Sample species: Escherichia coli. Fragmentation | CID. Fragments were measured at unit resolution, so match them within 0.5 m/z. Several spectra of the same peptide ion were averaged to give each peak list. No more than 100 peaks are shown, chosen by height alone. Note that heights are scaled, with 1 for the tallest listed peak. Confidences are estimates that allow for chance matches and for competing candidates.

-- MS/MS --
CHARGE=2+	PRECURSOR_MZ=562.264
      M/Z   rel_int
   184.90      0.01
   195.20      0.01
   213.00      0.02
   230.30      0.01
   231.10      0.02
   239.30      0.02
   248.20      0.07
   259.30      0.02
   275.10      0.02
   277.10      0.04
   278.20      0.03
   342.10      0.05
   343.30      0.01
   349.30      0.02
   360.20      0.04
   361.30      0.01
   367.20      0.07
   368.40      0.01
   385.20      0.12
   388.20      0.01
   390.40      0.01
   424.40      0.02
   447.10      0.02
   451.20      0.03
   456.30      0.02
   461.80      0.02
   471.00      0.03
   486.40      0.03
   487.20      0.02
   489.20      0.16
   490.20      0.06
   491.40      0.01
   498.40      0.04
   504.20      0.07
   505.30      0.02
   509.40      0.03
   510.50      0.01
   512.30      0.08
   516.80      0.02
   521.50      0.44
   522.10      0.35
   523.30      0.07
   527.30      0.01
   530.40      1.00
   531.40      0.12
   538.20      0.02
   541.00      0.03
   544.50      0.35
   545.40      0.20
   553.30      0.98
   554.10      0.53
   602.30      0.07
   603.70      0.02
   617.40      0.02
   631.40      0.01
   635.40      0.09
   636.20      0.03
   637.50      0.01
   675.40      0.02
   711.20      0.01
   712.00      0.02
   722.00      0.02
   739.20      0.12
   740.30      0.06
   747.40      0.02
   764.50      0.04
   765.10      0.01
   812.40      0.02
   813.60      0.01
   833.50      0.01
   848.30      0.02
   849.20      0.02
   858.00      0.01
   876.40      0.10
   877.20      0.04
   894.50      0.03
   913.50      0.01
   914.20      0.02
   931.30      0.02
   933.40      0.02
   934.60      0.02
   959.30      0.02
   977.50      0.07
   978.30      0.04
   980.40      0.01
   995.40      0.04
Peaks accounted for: 248.20 y(2) +TK, 385.20 y(3) +H, 635.40 y(5) +IH, 764.50 y(6) +E, 456.30 y(7)++ +M[Oxidation], 360.20 b(3) +Q[Gln->pyro-Glu]TM[Oxidation], 489.20 b(4) +E, 602.30 b(5) +I, 739.20 b(6) +H, 876.40 b(7) +H, 977.50 b(8) +T, 367.20 y(3)-H2O, 504.20 y(4)-H2O, 617.40 y(5)-H2O, 894.50 y(7)-NH3, 995.40 y(8)-NH3, 342.10 b(3)-H2O, 553.30 precursor-H2O++, 361.30 b(3) M+1, 368.40 y(3)-H2O M+1, 490.20 b(4) M+1, 740.30 b(6) M+1
Ranked matches:
#1 Q[Gln->pyro-Glu]TM[Oxidation]EIHHTK, 99%
Modifications: cyclisation to pyroglutamate on Q1 and oxidation on M3 | Theoretical neutral mass: 1122.5128 Da | Explained intensity: 36% | Bond coverage: 7 of 8 | Protein's organism: Escherichia coli | Order taken from the database: Q1-T2